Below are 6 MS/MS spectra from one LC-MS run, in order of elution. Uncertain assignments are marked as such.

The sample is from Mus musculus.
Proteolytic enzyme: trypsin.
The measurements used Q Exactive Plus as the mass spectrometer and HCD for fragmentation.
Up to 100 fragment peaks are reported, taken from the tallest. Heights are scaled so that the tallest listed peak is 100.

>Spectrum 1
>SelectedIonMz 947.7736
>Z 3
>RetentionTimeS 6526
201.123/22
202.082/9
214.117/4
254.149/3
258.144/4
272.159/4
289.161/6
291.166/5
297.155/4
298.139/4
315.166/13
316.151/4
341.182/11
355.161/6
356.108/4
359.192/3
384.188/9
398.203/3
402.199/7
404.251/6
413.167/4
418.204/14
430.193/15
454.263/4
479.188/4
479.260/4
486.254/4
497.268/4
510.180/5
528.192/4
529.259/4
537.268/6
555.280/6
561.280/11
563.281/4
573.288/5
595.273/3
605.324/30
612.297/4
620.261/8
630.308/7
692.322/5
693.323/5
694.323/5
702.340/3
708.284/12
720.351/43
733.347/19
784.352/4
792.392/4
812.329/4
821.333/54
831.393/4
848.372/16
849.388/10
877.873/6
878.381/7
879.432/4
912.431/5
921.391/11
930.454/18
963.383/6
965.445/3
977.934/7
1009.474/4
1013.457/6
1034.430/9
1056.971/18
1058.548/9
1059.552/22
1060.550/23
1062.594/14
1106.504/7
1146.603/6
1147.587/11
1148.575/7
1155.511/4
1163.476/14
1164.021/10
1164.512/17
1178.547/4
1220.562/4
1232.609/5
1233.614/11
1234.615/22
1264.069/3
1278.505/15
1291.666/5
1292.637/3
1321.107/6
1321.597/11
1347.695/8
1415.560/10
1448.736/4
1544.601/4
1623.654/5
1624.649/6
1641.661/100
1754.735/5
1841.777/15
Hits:
- TVNSLN(+0.98)VSAISIPEHDEADDISDENR (99%)
Modified residues: deamidation on N6; Calculated monoisotopic mass: 2840.2948 Da; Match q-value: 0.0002
Fragment ions: {"y2": 289.16, "y3": 418.20, "y5": 620.26, "y6": 733.35, "y7": 848.37, "y9": 1034.43, "y10": 1163.48, "y11": 1278.51, "y12": 1415.56, "y12 2+": 708.28, "y13": 1544.60, "y14": 1641.66, "y14 2+": 821.33, "y15": 1754.74, "y15 2+": 877.87, "y16": 1841.78, "y16 2+": 921.39, "y17 2+": 977.93, "y18 2+": 1013.46, "y19 2+": 1056.97, "y20 2+": 1106.50, "y21 2+": 1164.02, "y22 2+": 1220.56, "y23 2+": 1264.07, "y24 2+": 1321.11, "b2": 201.12, "b3": 315.17, "b4": 402.20, "b6": 630.31, "y14-H2O": 1623.65, "y14-NH3": 1624.65, "y14-H2O 2+": 812.33, "y21-NH3 2+": 1155.51, "b3-H2O": 297.16, "b3-NH3": 298.14, "b4-H2O": 384.19, "b5-H2O": 497.27, "b6-H2O": 612.30, "b16-NH3 2+": 831.39, "int. NS": 202.08, "int. VN": 214.12, "int. SAI-H2O": 254.15, "int. VSA": 258.14, "int. SAI": 272.16, "int. SLN(+0.98)": 316.15, "int. SAIS": 359.19, "int. NSLN(+0.98)": 430.19, "int. PEHD": 479.19, "y15 2+ isotope": 878.38}

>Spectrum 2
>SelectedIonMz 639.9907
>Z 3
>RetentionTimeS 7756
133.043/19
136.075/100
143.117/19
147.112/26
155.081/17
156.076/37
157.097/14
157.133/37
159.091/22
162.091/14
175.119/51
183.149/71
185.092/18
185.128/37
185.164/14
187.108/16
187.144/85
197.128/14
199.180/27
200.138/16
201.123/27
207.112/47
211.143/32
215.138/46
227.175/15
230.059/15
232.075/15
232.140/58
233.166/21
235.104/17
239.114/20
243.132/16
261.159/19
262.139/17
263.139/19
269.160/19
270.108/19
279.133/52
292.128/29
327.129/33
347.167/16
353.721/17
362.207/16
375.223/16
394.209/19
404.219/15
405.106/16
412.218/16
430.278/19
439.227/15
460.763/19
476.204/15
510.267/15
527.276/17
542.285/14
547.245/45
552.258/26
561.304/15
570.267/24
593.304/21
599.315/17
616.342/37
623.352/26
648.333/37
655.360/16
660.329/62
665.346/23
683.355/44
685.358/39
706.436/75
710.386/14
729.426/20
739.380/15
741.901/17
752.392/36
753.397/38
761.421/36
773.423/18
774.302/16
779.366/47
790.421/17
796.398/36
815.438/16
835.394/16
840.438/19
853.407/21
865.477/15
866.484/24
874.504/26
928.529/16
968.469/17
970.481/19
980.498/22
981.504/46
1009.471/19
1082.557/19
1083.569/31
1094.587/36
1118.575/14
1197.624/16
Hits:
- HTVTMIPGDGIGPELMLH (90%)
Modified residues: none; Calculated monoisotopic mass: 1916.9488 Da; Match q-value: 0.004
Fragment ions: {"y1": 156.08, "y2": 269.16, "y6": 739.38, "y7": 796.40, "y16 2+": 840.44, "b2": 239.11, "b4": 439.23, "b5": 570.27, "b6": 683.36, "b10": 1009.47, "b5-H2O": 552.26, "b6-H2O": 665.35, "a6": 655.36}

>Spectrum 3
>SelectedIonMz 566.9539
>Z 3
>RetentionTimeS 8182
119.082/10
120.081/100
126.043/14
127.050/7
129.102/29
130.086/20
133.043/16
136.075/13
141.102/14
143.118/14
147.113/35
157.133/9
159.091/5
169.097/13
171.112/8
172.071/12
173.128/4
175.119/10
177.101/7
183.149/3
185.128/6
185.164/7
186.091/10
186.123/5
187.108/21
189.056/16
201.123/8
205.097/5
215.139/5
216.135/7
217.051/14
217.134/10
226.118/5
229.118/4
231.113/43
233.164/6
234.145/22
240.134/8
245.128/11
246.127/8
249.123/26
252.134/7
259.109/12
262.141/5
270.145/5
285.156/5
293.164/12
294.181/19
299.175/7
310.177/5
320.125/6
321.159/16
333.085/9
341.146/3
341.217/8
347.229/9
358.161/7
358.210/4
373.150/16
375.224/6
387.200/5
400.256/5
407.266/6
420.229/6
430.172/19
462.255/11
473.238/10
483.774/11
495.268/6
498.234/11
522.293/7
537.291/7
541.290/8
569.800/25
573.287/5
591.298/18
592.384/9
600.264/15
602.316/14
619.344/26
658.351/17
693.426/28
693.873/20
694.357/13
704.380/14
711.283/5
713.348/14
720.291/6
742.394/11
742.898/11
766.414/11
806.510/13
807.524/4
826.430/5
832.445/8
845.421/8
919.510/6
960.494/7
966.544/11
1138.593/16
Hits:
- EFNGLGDC(+57.02)LTK(+57.02)IFK (90%)
Modified residues: carbamidomethylation on C8 and carbamidomethylation on K11; Calculated monoisotopic mass: 1697.8447 Da; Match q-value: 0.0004
Fragment ions: {"y1": 147.11, "y2": 294.18, "y3": 407.27, "y4": 592.38, "y5": 693.43, "y6": 806.51, "y7": 966.54, "y7 2+": 483.77, "y8 2+": 541.29, "y9": 1138.59, "y9 2+": 569.80, "y1-H2O": 129.10, "y1-NH3": 130.09, "b2-H2O": 259.11, "b3-H2O": 373.15, "b4-H2O": 430.17, "a2": 249.12, "int. NGL": 285.16, "int. GDC(+57.02)": 333.09, "int. LTK(+57.02)": 400.26, "immonium F": 120.08, "immonium C(cam)": 133.04}

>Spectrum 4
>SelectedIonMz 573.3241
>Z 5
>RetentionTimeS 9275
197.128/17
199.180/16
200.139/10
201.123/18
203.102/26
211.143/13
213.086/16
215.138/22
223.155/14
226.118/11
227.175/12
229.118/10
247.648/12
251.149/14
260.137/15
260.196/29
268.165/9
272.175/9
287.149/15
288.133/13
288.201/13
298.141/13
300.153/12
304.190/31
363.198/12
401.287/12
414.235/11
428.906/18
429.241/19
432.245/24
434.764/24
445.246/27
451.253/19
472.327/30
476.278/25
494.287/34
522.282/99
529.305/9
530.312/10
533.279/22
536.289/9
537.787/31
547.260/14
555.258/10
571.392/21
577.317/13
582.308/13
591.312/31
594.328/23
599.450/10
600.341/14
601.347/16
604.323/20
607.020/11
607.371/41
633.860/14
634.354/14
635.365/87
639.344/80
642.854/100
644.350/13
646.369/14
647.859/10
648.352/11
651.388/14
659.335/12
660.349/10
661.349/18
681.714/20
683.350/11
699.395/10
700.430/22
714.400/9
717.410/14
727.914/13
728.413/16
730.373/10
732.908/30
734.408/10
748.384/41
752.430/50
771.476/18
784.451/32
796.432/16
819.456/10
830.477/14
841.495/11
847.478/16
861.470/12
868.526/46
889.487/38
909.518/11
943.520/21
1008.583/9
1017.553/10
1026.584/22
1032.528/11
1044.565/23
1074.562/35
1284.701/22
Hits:
- FRFALPSPQHILGLPIGQHIYLSTR picked at isotope +1 (99%)
Modified residues: none; Calculated monoisotopic mass: 2860.5864 Da; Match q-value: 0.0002
Fragment ions: {"y3": 363.20, "y4": 476.28, "y5": 639.34, "y6": 752.43, "y7": 889.49, "y7 2+": 445.25, "y8": 1017.55, "y9": 1074.56, "y9 2+": 537.79, "y10 2+": 594.33, "y11": 1284.70, "y11 2+": 642.85, "y11 3+": 428.91, "y12 2+": 699.40, "y13 2+": 727.91, "y14 2+": 784.45, "y16 2+": 909.52, "y18 3+": 681.71, "b4": 522.28, "b5": 635.37, "b7": 819.46, "b9": 1044.57, "b10 2+": 591.31, "b11 2+": 647.86, "b11 3+": 432.25, "b13 2+": 732.91, "y6-H2O": 734.41, "y11-H2O 2+": 633.86, "b2-NH3": 287.15, "b6-H2O": 714.40, "b10-H2O 2+": 582.31, "a4": 494.29, "a5": 607.37, "int. IL-CO": 199.18, "int. LS": 201.12, "int. LP": 211.14, "int. HI-CO": 223.16, "int. PQ": 226.12, "int. IL": 227.18, "int. HI": 251.15, "int. GLP": 268.17, "int. PIGQH": 533.28, "int. PSPQH": 547.26, "int. PQHILG": 646.37, "int. PSPQHI": 660.35, "y11 3+ isotope": 429.24, "int. PSPQHI isotope": 661.35, "y13 2+ isotope": 728.41}

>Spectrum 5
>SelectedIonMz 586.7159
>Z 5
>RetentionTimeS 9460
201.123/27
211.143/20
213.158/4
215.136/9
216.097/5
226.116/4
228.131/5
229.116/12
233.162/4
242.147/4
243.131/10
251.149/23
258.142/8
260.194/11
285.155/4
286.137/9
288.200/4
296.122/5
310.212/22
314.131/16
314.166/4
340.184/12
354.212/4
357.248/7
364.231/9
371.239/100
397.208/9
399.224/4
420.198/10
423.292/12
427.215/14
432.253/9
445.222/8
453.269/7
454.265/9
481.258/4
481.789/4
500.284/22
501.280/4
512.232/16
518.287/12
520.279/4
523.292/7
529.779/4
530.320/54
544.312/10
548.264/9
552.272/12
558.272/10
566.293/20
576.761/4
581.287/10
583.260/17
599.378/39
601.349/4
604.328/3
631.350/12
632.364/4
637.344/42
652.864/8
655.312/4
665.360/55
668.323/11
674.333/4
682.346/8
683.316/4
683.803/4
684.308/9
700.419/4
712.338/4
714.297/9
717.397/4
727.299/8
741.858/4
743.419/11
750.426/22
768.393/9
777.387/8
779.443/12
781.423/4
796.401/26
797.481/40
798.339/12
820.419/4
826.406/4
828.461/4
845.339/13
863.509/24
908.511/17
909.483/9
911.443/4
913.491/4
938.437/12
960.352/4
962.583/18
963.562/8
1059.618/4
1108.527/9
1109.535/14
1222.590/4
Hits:
- IHISDVMPTDLPGLEDLGVQPTPLELK picked at isotope +2 (90%)
Modified residues: none; Calculated monoisotopic mass: 2926.5362 Da; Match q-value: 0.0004
Fragment ions: {"y2": 260.19, "y5": 599.38, "y6": 700.42, "y7": 797.48, "b2": 251.15, "b3": 364.23, "b5": 566.29, "b6": 665.36, "b7": 796.40, "b10": 1109.54, "b11": 1222.59, "y8-NH3": 908.51, "y8-H2O 2+": 454.27, "int. GVQ": 285.16, "int. DLG": 286.14, "int. PTD-H2O": 296.12, "int. PTD": 314.13, "int. PLE": 340.18, "int. PGLE": 397.21, "int. PTDL": 427.22, "int. PLEL": 453.27, "int. PGLED": 512.23}

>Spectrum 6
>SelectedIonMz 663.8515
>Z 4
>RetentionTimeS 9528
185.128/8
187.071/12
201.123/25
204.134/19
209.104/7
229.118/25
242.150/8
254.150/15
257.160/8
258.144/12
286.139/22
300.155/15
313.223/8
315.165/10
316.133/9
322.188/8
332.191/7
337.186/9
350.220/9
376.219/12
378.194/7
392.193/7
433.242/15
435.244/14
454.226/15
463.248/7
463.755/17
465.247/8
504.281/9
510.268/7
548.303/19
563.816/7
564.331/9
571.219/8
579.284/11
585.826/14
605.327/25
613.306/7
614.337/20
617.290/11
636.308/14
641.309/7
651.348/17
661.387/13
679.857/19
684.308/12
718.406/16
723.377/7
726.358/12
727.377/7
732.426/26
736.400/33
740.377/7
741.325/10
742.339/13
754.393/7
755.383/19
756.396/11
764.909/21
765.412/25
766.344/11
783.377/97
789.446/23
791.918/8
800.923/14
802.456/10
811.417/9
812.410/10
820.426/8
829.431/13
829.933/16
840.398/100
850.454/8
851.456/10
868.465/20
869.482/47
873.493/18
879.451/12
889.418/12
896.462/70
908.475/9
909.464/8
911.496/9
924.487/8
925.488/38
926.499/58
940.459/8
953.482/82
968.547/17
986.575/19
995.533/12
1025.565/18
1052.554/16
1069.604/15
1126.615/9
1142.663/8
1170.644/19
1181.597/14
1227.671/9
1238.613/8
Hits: no confident match